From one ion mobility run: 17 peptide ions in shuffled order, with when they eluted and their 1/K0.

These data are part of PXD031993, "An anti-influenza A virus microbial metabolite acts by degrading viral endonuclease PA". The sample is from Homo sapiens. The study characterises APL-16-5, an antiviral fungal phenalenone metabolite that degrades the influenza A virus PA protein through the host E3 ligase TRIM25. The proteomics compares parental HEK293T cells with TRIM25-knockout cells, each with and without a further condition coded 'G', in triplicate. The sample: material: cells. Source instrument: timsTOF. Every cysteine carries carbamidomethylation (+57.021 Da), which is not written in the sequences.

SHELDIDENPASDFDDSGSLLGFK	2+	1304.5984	72.5	1.346
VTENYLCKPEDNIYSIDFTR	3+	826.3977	59.2	0.961
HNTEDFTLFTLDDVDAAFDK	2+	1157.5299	81.5	1.287
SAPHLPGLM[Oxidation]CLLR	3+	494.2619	59.3	0.787
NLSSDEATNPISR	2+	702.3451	23.8	0.949
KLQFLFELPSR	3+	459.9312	68.7	0.802
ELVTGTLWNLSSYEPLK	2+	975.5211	82.3	1.184
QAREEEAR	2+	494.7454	2.2	0.846
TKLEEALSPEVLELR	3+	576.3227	60.9	0.815
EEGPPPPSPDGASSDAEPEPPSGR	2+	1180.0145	25.6	1.235
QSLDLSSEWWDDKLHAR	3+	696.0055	56.6	0.936
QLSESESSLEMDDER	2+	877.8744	29.1	1.072
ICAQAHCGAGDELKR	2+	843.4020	9.0	1.102
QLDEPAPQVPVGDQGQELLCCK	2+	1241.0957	55.1	1.290
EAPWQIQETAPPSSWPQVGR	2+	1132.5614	66.9	1.248
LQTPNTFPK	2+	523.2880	28.9	0.883
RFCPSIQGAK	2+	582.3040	16.7	0.920